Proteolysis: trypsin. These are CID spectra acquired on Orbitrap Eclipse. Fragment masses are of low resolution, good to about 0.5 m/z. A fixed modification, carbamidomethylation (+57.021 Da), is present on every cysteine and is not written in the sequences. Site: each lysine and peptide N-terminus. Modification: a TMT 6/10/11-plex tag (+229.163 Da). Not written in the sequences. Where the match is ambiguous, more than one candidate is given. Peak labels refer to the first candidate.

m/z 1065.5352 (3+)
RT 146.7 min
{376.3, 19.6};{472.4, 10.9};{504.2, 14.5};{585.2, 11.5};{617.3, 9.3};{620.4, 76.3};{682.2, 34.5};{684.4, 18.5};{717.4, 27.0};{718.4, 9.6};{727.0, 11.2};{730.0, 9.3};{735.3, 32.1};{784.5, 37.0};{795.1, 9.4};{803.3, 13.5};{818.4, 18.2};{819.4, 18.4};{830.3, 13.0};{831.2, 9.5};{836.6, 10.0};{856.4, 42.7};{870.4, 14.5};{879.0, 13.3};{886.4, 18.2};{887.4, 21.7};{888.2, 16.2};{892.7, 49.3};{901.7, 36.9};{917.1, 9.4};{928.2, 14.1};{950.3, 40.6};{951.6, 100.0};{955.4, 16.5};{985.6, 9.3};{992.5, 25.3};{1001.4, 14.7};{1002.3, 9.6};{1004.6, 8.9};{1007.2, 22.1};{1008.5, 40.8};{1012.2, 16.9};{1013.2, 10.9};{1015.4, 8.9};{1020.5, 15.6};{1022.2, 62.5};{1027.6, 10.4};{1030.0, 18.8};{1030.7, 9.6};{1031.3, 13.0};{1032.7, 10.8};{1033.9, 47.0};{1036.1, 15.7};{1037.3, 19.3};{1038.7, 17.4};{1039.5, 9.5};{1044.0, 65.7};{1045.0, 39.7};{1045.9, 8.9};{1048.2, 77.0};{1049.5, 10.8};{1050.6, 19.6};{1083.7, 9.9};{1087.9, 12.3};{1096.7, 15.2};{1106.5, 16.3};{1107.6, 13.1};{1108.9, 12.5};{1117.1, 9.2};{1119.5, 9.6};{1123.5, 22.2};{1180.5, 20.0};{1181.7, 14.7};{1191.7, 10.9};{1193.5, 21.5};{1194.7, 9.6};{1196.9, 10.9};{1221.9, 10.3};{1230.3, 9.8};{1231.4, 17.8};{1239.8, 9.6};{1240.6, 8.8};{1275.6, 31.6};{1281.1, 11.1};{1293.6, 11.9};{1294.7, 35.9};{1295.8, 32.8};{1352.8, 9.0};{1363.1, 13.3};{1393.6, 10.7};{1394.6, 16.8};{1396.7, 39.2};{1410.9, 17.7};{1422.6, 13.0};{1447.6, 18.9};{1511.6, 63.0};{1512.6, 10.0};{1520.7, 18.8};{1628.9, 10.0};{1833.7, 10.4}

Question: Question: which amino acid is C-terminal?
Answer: Arginine, i.e. R.

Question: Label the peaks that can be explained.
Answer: y5 = 617.3; y7 +SV = 803.3; y8 +F = 950.3; y9 +V = 1049.5; y10 +G = 1106.5; y11 +S = 1193.5; y12 +T = 1294.7; y13 +V = 1393.6; y22²⁺ = 1191.7; b6 = 870.4; b7 +H = 1007.2; b7²⁺ = 504.2; b12²⁺ = 784.5; b14²⁺ +SF = 901.7; b16²⁺ +VT = 1001.4; b20²⁺ = 1196.9; b4-NH3 = 682.2; b16-H2O²⁺ = 992.5; y10 isotope = 1107.6; y11 isotope = 1194.7; y12 isotope = 1295.8

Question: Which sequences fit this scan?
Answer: DQPENGHLGFQDSFVTSGVFSVTELVR (secure)

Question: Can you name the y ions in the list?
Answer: y5, y7, y8, y9, y10, y11, y12, y13 and y22.

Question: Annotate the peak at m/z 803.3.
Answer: m/z 803.3 is due to y7, that is, the last 7 residues (SVTELVR), charge 1+.

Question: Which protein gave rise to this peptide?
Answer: Nuclear factor 1 A-type (Nfia, Q02780), residues 227 to 253.